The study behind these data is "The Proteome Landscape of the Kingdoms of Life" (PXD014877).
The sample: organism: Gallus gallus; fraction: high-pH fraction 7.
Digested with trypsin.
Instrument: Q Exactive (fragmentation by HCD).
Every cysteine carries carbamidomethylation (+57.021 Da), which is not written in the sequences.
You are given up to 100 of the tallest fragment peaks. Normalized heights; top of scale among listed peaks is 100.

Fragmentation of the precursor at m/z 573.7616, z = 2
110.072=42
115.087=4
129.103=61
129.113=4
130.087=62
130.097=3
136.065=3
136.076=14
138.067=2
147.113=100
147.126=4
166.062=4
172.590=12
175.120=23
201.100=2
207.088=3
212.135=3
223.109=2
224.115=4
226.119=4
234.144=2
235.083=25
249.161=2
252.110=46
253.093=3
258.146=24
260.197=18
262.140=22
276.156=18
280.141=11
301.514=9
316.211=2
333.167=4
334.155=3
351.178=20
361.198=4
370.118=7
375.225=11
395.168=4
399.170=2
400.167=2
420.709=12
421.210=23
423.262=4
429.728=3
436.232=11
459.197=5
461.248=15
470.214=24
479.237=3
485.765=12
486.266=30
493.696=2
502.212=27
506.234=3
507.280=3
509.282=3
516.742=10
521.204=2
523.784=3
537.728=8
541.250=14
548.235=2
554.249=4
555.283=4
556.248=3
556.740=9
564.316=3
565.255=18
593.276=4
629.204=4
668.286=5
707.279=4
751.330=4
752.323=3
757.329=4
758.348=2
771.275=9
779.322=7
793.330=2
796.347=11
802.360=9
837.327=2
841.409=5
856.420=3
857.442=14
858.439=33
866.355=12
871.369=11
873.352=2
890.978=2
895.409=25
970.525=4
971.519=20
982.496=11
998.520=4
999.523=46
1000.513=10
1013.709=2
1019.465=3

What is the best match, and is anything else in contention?
1) NHVQNYDEK, 99%

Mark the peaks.
Imm-H 110.072 | y1-H2O 129.103 | y1-NH3 130.087 | Imm-Y 136.076 | y1 147.113 | a2 224.115 | b2-NH3 235.083 | b2 252.110 | y2-H2O 258.146 | y2 276.156 | b3-H2O 333.167 | b3-NH3 334.155 | b3 351.178 | b4 479.237 | y8(2+) 516.742 | y4 554.249 | precursor-NH3(2+) 565.255 | b5 593.276 | y5 668.286 | y6-NH3 779.322 | y6 796.347 | b7 871.369 | y7 895.409

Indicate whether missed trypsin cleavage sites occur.
The peptide contains none.

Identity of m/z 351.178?
Peak m/z 351.178 -> b3: the first 3 residues (NHV), charge 1+.